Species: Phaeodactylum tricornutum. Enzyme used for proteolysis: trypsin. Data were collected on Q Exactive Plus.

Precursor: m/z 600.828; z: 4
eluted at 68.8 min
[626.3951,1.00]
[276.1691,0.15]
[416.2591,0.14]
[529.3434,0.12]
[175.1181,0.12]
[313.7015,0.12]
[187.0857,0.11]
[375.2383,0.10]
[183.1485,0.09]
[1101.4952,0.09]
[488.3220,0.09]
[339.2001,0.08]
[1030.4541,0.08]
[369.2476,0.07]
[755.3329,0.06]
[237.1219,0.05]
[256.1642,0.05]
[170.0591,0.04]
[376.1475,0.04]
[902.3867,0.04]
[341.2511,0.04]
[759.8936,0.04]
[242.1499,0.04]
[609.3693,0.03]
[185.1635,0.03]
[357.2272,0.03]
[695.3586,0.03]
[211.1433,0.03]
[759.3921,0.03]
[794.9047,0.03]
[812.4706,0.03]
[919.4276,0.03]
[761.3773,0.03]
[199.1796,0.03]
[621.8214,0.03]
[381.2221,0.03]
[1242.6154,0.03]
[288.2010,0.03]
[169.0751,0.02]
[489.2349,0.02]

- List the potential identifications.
  FKVLPYDIHEFQAWPIQLR, 99%

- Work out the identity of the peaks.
  175.1181  y1
183.1485  int. LP-28
211.1433  int. LP
242.1499  int. IQ
276.1691  b2
288.2010  y2
313.7015  y5^2
339.2001  int. PIQ
341.2511  int. KVL
357.2272  b3-18
375.2383  b3
376.1475  int. PYD
416.2591  y3
488.3220  b4
489.2349  int. LPYD
529.3434  y4
609.3693  y5-17
621.8214  b10^2
626.3951  y5
695.3586  b11^2
755.3329  int. PYDIHE
759.3921  b12^2
759.8936  b12^2 iso1
794.9047  b13^2
812.4706  y6

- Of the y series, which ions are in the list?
  y1, y2, y3, y4, y5 and y6.

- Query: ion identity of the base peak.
  The signal at m/z 626.3951 is annotated y5: the last 5 residues (PIQLR), charge 1+.